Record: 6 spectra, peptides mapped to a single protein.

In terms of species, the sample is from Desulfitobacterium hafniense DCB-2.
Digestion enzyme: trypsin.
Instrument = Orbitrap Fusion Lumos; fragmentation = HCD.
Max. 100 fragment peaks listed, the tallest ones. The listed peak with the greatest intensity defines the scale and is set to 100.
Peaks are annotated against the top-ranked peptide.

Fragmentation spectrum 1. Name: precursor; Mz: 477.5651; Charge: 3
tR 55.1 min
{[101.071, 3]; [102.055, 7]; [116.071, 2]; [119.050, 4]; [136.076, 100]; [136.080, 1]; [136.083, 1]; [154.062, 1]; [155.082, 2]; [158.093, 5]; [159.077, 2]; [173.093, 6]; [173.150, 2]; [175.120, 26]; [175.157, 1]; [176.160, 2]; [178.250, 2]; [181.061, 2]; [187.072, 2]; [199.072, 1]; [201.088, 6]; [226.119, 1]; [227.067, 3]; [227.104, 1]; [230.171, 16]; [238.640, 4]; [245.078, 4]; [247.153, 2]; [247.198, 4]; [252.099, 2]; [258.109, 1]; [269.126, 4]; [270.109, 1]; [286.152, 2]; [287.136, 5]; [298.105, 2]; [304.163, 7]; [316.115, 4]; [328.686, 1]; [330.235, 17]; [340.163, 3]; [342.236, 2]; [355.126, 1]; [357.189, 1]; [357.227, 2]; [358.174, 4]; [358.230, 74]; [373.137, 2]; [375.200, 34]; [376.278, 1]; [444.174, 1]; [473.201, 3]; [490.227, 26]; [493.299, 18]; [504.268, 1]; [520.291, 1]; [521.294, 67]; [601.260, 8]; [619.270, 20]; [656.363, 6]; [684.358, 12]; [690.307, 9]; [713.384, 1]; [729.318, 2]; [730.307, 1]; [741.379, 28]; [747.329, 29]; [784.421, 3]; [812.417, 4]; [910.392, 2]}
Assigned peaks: 175.120 (y1), 304.163 (y2), 375.200 (y3), 490.227 (y4), 619.270 (y5), 690.307 (y6), 747.329 (y7), 910.392 (y8), 358.230 (b1), 521.294 (b2), 684.358 (b3), 741.379 (b4), 812.417 (b5), 158.093 (y1-NH3), 286.152 (y2-H2O), 287.136 (y2-NH3), 357.189 (y3-H2O), 358.174 (y3-NH3), 473.201 (y4-NH3), 601.260 (y5-H2O), 729.318 (y7-H2O), 730.307 (y7-NH3), 504.268 (b2-NH3), 330.235 (a1), 493.299 (a2), 656.363 (a3), 713.384 (a4), 784.421 (a5), 159.077 (internal-DA-CO), 173.093 (internal-AE-CO), 187.072 (internal-DA), 201.088 (internal-AE), 227.067 (internal-ED-H2O), 245.078 (internal-ED), 258.109 (internal-GAE), 298.105 (internal-AED-H2O), 316.115 (internal-AED), 373.137 (internal-GAED), 101.071 (immonium Q), 102.055 (immonium E), 136.076 (immonium Y), 230.171 (intact tag)
Assignment: (tmt)-QYYGAEDAER
Est. probability: 99%

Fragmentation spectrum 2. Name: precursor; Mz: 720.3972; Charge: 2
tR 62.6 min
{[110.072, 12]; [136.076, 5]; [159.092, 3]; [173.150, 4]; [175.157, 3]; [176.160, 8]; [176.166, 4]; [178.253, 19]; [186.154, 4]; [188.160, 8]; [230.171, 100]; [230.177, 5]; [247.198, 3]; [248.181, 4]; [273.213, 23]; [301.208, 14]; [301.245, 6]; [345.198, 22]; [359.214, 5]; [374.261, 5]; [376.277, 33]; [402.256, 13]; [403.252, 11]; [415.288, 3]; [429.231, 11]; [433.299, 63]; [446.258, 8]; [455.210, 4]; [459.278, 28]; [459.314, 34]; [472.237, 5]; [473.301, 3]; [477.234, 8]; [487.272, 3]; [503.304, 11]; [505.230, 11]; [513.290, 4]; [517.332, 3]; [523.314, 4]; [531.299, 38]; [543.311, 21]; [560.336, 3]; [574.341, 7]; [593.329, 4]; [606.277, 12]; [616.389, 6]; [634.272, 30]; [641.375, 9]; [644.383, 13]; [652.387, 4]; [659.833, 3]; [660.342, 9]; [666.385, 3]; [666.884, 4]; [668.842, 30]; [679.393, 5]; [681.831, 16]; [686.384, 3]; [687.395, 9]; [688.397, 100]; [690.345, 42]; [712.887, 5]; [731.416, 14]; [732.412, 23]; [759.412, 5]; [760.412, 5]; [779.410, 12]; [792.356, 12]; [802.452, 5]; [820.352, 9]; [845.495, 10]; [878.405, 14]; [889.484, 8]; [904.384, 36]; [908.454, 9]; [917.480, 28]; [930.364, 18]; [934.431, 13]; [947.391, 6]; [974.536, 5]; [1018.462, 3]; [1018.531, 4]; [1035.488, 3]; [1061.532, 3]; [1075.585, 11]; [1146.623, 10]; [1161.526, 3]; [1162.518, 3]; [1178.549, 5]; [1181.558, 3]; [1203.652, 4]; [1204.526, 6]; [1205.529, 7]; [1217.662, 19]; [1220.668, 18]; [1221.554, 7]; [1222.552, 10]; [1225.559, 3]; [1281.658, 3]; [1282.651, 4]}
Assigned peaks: 376.277 (y1), 523.314 (y2), 301.208 (b1), 402.256 (b2), 531.299 (b3), 644.383 (b4), 731.416 (b5), 802.452 (b6), 917.480 (b7), 459.314 (y2-CH4SO), 574.341 (y3-CH4SO), 732.412 (y5-CH4SO), 845.495 (y6-CH4SO), 974.536 (y7-CH4SO), 1075.585 (y8-CH4SO), 513.290 (b3-H2O), 273.213 (a1), 374.261 (a2), 503.304 (a3), 616.389 (a4), 889.484 (a7), 688.397 (p-CH4SO^2+), 230.171 (intact tag)
Assignment: (tmt)-ATEISADM(ox)K(tmt)
Est. probability: 99%

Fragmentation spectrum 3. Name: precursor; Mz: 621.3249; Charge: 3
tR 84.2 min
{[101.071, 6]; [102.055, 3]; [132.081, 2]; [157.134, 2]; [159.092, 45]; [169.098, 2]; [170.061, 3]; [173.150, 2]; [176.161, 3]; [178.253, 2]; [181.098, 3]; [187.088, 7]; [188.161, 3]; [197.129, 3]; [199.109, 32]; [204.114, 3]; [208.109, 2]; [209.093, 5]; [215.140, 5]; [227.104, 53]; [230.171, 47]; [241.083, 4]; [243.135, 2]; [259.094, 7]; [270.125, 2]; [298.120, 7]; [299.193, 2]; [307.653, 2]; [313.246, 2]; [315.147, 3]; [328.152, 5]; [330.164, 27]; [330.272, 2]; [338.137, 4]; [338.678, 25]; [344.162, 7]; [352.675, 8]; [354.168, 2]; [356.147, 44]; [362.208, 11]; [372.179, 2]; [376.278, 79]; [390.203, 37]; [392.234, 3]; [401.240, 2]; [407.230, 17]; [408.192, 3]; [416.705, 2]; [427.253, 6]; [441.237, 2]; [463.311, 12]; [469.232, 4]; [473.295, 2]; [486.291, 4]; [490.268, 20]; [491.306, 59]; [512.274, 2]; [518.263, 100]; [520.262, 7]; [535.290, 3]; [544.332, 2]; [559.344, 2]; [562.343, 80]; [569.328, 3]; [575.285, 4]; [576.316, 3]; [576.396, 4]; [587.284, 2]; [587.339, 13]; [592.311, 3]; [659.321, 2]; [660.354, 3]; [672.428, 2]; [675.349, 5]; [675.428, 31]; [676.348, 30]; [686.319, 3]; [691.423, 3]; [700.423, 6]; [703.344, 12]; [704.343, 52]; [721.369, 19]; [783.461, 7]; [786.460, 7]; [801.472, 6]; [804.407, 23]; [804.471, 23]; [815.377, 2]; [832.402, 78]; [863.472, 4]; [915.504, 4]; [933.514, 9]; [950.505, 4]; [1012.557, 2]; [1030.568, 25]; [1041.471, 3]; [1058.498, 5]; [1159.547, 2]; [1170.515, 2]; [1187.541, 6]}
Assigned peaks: 376.278 (y1), 491.306 (y2), 562.343 (y3), 675.428 (y4), 804.471 (y5), 933.514 (y6), 1030.568 (y7), 390.203 (b1), 518.263 (b2), 704.343 (b3), 832.402 (b4), 1058.498 (b6), 1187.541 (b7), 473.295 (y2-H2O), 544.332 (y3-H2O), 786.460 (y5-H2O), 915.504 (y6-H2O), 1012.557 (y7-H2O), 815.377 (b4-NH3), 1041.471 (b6-NH3), 1170.515 (b7-NH3), 362.208 (a1), 490.268 (a2), 676.348 (a3), 804.407 (a4), 1159.547 (a7), 199.109 (internal-PE-CO), 209.093 (internal-PE-H2O), 215.140 (internal-EL-CO), 227.104 (internal-PE), 241.083 (internal-EE-H2O), 243.135 (internal-EL), 259.094 (internal-EE), 315.147 (internal-QW), 338.137 (internal-PEE-H2O), 354.168 (internal-EEL-H2O), 356.147 (internal-PEE), 372.179 (internal-EEL), 469.232 (internal-PEEL), 101.071 (immonium Q), 102.055 (immonium E), 159.092 (immonium W), 230.171 (intact tag)
Assignment: (tmt)-C(cam)QWQPEELADK(tmt)
Est. probability: 99%

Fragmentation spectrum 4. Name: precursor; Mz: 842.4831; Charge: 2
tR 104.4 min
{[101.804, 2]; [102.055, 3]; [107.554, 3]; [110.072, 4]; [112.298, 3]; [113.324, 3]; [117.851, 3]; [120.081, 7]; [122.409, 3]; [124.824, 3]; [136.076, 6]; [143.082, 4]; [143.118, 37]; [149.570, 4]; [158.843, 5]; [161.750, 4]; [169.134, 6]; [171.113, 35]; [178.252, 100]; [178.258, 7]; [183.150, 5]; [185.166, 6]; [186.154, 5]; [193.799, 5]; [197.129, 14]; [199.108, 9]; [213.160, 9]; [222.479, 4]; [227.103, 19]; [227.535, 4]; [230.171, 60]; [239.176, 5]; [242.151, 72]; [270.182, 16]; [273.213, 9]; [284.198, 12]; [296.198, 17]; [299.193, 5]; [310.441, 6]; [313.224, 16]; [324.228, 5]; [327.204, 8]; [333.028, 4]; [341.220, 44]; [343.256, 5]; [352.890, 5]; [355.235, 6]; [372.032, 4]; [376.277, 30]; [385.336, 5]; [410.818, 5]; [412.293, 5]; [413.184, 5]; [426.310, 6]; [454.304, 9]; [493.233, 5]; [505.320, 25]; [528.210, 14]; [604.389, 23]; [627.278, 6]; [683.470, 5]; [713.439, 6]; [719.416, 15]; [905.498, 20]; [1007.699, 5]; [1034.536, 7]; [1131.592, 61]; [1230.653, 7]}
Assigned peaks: 376.277 (y1), 505.320 (y2), 604.389 (y3), 719.416 (y4), 905.498 (y5), 1034.536 (y6), 1131.592 (y7), 1230.653 (y8), 171.113 (b2), 242.151 (b3), 341.220 (b4), 454.304 (b5), 143.118 (a2), 313.224 (a4), 426.310 (a5), 169.134 (internal-VP-CO), 185.166 (internal-VI-CO), 197.129 (internal-VP), 199.108 (internal-PE-CO), 213.160 (internal-VI), 227.103 (internal-PE), 284.198 (internal-IAV), 413.184 (internal-PEW), 528.210 (internal-PEWD), 627.278 (internal-PEWDV), 102.055 (immonium E), 230.171 (intact tag)
Assignment: GIAVIVPEWDVEK(tmt)
Est. probability: 99%

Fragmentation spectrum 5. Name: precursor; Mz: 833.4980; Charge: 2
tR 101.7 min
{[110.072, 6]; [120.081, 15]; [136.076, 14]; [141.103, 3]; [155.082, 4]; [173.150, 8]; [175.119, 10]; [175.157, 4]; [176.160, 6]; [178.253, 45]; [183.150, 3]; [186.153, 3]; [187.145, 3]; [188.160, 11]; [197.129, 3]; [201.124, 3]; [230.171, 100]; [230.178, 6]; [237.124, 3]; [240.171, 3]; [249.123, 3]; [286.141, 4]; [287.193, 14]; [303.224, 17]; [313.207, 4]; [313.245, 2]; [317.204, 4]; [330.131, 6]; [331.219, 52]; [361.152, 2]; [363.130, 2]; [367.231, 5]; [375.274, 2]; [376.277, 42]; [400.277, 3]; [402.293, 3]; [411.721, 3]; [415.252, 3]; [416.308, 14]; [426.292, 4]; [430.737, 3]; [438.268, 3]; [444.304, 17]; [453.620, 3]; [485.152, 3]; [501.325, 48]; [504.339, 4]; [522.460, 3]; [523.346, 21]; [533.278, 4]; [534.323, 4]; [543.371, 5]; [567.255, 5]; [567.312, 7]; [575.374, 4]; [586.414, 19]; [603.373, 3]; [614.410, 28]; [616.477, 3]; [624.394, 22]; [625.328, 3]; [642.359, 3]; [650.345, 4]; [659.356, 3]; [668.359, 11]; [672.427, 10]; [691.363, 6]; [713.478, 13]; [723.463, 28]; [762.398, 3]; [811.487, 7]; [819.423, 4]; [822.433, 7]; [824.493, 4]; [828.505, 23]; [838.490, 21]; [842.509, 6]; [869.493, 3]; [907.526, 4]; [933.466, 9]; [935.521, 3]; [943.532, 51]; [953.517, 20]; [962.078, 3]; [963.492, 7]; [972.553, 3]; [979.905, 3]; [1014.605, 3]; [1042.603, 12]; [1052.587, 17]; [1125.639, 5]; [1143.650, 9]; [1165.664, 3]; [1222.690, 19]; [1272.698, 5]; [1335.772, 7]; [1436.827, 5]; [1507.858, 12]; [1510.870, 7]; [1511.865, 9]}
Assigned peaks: 376.277 (y1), 523.346 (y2), 624.394 (y3), 723.463 (y4), 838.490 (y5), 953.517 (y6), 1052.587 (y7), 1165.664 (y8), 1222.690 (y9), 1335.772 (y10), 331.219 (b1), 444.304 (b2), 501.325 (b3), 614.410 (b4), 713.478 (b5), 828.505 (b6), 943.532 (b7), 1042.603 (b8), 1143.650 (b9), 426.292 (b2-H2O), 1125.639 (b9-H2O), 1272.698 (b10-H2O), 303.224 (a1), 416.308 (a2), 586.414 (a4), 1014.605 (a8), 824.493 (p-H2O^2+), 201.124 (internal-VT), 249.123 (internal-TF), 330.131 (internal-VDD), 120.081 (immonium F), 230.171 (intact tag)
Assignment: (tmt)-TIGIVDDVTFK(tmt)
Est. probability: 99%

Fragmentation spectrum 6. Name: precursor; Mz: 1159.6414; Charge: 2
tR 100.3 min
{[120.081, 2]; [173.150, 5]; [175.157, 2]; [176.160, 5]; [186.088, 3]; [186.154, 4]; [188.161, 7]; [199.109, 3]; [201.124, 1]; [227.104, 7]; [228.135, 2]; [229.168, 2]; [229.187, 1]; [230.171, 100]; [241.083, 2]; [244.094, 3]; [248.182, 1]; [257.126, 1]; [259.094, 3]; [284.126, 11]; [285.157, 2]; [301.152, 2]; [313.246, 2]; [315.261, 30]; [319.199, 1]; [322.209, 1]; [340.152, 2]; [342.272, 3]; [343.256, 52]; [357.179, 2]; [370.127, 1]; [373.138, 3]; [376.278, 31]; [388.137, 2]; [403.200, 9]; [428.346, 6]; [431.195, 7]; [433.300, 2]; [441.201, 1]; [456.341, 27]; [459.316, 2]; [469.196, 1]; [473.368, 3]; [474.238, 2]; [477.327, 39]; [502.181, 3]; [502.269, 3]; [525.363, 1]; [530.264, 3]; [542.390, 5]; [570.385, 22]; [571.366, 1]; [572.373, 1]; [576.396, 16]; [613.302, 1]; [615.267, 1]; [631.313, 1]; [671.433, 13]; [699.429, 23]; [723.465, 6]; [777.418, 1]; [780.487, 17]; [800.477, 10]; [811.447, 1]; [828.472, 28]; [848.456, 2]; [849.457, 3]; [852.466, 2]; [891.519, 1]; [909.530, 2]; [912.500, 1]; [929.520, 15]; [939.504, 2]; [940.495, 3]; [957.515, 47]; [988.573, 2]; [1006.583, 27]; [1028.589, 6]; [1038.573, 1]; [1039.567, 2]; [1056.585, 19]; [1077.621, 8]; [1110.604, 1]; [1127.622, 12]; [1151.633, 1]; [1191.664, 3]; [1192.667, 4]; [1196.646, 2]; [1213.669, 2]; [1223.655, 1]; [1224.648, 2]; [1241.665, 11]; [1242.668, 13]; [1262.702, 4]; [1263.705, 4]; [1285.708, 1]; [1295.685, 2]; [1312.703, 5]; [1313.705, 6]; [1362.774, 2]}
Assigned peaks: 376.278 (y1), 477.327 (y2), 576.396 (y3), 723.465 (y4), 780.487 (y5), 909.530 (y6), 1006.583 (y7), 1077.621 (y8), 1191.664 (y9), 1262.702 (y10), 343.256 (b1), 456.341 (b2), 570.385 (b3), 699.429 (b4), 828.472 (b5), 957.515 (b6), 1056.585 (b7), 1127.622 (b8), 1241.665 (b9), 1312.703 (b10), 459.316 (y2-H2O), 891.519 (y6-H2O), 988.573 (y7-H2O), 811.447 (b5-NH3), 939.504 (b6-H2O), 940.495 (b6-NH3), 1038.573 (b7-H2O), 1039.567 (b7-NH3), 1110.604 (b8-NH3), 1223.655 (b9-H2O), 1224.648 (b9-NH3), 1295.685 (b10-NH3), 315.261 (a1), 428.346 (a2), 542.390 (a3), 671.433 (a4), 800.477 (a5), 929.520 (a6), 1028.589 (a7), 1213.669 (a9), 186.088 (internal-AN), 199.109 (internal-PE-CO), 201.124 (internal-VT), 227.104 (internal-PE), 228.135 (internal-LN), 241.083 (internal-EE-H2O), 244.094 (internal-NE), 257.126 (internal-ANA), 259.094 (internal-EE), 284.126 (internal-PEG), 285.157 (internal-VAN), 357.179 (internal-LNE), 370.127 (internal-EEE-H2O), 373.138 (internal-NEE), 388.137 (internal-EEE), 431.195 (internal-PEGF), 502.181 (internal-NEEE), 530.264 (internal-PEGFV), 631.313 (internal-PEGFVT), 120.081 (immonium F), 230.171 (intact tag), 1192.667 (y9 isotope), 1242.668 (b9 isotope), 1263.705 (y10 isotope), 1313.705 (b10 isotope)
Assignment: (tmt)-LLNEEEVANAPEGFVTK(tmt)
Est. probability: 99%

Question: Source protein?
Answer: Pyruvate:ferredoxin oxidoreductase (Dhaf_0054, B8FY18).

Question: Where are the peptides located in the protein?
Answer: QYYGAEDAER (261-270), TIGIVDDVTFK (390-400), CQWQPEELADK (512-522), GIAVIVPEWDVEK (678-690), LLNEEEVANAPEGFVTK (710-726), ATEISADMK (901-909).

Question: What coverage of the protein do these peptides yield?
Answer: They cover 71 of 1176 residues (6%).